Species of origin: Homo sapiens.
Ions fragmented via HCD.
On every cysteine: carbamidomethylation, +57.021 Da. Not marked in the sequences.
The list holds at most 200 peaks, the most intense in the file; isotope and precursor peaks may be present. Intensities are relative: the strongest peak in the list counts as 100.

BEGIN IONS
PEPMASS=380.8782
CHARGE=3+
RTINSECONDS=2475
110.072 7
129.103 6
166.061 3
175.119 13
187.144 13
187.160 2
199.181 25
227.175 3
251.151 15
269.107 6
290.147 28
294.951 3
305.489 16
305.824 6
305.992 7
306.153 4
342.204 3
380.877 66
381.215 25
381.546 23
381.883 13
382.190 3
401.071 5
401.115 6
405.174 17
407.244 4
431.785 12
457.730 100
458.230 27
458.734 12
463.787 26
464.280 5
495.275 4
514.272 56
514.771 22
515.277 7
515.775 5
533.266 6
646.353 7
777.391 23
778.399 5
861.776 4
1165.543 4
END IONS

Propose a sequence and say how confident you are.
* LLHMLKDDR: very strong

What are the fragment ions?
| m/z | ion |
|---|---|
| 457.730 | y7 2+ |
| 380.877 | precursor 3+ |
| 514.272 | y8 2+ |
| 290.147 | y2 |
| 458.230 | y7 2+ iso1 |
| 381.215 | precursor 3+ iso1 |
| 199.181 | a2 |
| 381.546 | precursor 3+ iso2 |
| 777.391 | y6 |
| 514.771 | y8 2+ iso1 |
| 405.174 | y3 |
| 305.489 | y7 3+ |
| 251.151 | int LH |
| 175.119 | y1 |
| 381.883 | precursor 3+ iso3 |
| 458.734 | y7 2+ iso2 |
| 515.277 | y8 2+ iso2 |
| 646.353 | y5 |
| 110.072 | imm(H) |
| 533.266 | y4 |
| 269.107 | int HM |
| 305.824 | y7 3+ iso1 |
| 515.775 | y8 2+ iso3 |
| 778.399 | y6 iso1 |
| 495.275 | b4 |
| 382.190 | int LHM |
| 227.175 | b2 |